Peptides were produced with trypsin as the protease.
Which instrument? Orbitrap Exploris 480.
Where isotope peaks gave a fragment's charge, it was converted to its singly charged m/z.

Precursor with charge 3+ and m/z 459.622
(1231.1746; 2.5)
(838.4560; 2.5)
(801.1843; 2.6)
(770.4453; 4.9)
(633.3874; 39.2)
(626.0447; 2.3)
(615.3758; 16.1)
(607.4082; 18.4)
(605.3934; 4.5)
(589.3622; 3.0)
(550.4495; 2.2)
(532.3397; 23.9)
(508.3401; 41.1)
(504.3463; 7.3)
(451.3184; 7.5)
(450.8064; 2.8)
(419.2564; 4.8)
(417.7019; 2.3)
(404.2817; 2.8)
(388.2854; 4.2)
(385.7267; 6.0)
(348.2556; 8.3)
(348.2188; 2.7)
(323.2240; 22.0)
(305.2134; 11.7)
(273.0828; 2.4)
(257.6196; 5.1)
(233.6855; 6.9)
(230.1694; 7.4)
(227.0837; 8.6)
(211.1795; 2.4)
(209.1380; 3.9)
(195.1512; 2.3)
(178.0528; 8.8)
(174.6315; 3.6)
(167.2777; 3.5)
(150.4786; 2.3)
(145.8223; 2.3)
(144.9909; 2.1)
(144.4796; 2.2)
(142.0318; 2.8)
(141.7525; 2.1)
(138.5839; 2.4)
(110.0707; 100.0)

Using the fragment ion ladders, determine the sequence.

For the precursor at m/z 459.622 in charge state 3+, the neutral mass is 1375.844 Da.

y fragments, read from the C-terminus, starting with one water and one proton (19.018):
y1 451.3184: +432.3006 = K(+304.21)
y2 508.3401: +57.0217 = G
y3 607.4082: +99.0681 = V
Gap between the last y ion and the whole peptide (MH+): 769.44 = a gap of unknown composition

b series, reading in from the N-terminus, initial value a proton (1.007):
b? 419.2564: +418.2491 = a mass that would fit N, or G + G, after taking off the terminal +304.21
b? 532.3397: +113.0833 = L/I
b? 633.3874: +101.0477 = T
b? 770.4453: +137.0579 = H
The whole peptide (MH+ - H2O) lies 588.40 above the last b ion, matching perhaps K(+304.21) + R (order unknown)

These steps get as far as <gap 418.2491>LTHVGK[TMTpro], leaving the gaps open. Each L may be isoleucine.

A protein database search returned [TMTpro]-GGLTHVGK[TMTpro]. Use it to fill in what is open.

The gap of 418.2491 is [TMTpro]-GG, calculated 418.250.
Peptide mass: 1375.843 Da (calculated).

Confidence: 99%
Fragment ions: {"H immonium": 110.0707, "whole tag": 305.2134, "b5^2": 385.7267, "b2": 419.2564, "y1": 451.3184, "a3": 504.3463, "y2": 508.3401, "b3": 532.3397, "a4": 605.3934, "y3": 607.4082, "b4-H2O": 615.3758, "b4": 633.3874, "b5": 770.4453}